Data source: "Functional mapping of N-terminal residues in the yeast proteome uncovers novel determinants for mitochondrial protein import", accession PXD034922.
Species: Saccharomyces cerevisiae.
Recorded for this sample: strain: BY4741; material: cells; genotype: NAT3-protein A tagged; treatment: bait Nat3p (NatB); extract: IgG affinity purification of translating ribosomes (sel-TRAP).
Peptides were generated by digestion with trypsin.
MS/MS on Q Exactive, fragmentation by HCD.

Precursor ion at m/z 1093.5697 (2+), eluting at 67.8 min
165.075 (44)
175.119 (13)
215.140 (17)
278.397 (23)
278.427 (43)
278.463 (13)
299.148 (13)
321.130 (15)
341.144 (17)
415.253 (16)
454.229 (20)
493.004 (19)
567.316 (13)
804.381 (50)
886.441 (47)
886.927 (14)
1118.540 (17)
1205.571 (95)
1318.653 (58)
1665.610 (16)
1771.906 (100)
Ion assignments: 175.119 y1; 804.381 y7; 1118.540 y10; 1205.571 y11; 1318.653 y12; 886.441 y16^2; 415.253 b4; 215.140 int(IT); 341.144 int(PQD); 454.229 int(PQDI)
Best candidate: LSITPQDIISSNIGENELSR
Conf.: fairly confident, 90%
PTMs: none; Elemental formula: C92H156N26O35; Theoretical neutral mass: 2185.1226 Da; Explained intensity: 53%; Bonds covered: 6 of 19; Taxon: Saccharomyces cerevisiae; Precursor neutral mass: 2185.125 Da